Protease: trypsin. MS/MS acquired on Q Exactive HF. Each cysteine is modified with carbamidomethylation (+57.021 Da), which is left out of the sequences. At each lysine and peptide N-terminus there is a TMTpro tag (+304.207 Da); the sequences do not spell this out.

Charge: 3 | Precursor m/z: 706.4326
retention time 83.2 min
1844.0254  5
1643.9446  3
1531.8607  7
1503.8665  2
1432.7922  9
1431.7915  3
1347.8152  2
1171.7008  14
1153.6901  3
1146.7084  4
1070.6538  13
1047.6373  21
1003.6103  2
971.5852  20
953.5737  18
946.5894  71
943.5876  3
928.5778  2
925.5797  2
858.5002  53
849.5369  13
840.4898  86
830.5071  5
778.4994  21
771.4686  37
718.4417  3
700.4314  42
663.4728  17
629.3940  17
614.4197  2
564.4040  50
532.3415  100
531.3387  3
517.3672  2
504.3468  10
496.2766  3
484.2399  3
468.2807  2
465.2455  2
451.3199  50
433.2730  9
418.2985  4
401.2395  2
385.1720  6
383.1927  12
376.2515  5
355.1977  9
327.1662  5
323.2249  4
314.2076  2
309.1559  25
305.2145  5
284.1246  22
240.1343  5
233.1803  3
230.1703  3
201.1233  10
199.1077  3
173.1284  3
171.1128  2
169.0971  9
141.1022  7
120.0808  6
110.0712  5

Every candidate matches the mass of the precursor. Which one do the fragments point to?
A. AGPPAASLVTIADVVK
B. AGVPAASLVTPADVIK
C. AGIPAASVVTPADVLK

Choose B, AGVPAASLVTPADVIK. Counting the matched b and y ions gives 3 for A, 18 for B and 13 for C.

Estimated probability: 0.99
Fragment matches: internal PA-CO = 141.1022, internal PA = 169.0971, internal TP-CO = 171.1128, internal SL-CO = 173.1284, internal TP = 199.1077, internal SL = 201.1233, internal PAA = 240.1343, internal PAD = 284.1246, whole tag = 305.2145, internal LVT = 314.2076, internal PAAS = 327.1662, b1 = 376.2515, internal PADV = 383.1927, internal TPAD = 385.1720, internal SLVT = 401.2395, b2 = 433.2730, y1 = 451.3199, internal PADVI = 496.2766, a3 = 504.3468, b3 = 532.3415, y2 = 564.4040, b4 = 629.3940, y3 = 663.4728, b5 = 700.4314, b6 = 771.4686, y4 = 778.4994, a7 = 830.5071, b7-H2O = 840.4898, y5 = 849.5369, b7 = 858.5002, y6-H2O = 928.5778, a8 = 943.5876, y6 = 946.5894, b8-H2O = 953.5737, b8 = 971.5852, y7 = 1047.6373, b9 = 1070.6538, y8 = 1146.7084, b10-H2O = 1153.6901, b10 = 1171.7008